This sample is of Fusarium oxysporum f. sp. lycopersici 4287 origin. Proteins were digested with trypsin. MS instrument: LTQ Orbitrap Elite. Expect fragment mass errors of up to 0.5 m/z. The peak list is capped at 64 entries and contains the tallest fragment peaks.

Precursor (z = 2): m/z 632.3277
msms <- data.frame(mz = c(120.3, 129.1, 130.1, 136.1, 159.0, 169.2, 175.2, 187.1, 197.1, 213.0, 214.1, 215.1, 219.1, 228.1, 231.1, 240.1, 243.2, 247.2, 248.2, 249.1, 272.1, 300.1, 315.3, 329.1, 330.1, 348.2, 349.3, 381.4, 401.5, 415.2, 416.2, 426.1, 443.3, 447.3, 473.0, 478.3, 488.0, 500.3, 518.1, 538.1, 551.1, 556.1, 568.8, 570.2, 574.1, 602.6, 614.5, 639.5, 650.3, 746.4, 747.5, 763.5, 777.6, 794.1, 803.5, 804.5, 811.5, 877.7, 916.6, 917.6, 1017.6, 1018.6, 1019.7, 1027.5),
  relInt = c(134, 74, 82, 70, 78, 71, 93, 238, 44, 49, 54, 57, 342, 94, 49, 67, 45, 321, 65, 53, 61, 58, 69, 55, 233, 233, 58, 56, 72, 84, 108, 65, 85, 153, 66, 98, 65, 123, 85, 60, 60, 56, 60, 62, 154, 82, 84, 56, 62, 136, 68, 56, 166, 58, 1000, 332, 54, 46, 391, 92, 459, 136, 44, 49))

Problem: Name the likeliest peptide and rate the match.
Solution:
  VFTIGGSWSGPR (confidence 0.99)

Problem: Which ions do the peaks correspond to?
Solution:
  120.3 F immonium
  159.0 W immonium
  175.2 y1+
  219.1 a2+
  247.2 b2+
  272.1 y2+
  329.1 y3+
  330.1 b3-H2O+
  348.2 b3+
  416.2 y4+
  443.3 b4-H2O+
  500.3 b5-H2O+
  746.4 y7+
  747.5 y7+ isotope
  803.5 y8+
  804.5 y8+ isotope
  916.6 y9+
  917.6 y9+ isotope
  1017.6 y10+
  1018.6 y10+ isotope

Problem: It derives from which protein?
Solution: Galactose oxidase (gaoB, E6PBN4), residues 319 to 330.

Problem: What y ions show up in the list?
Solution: y1, y2, y3, y4, y7, y8, y9 and y10.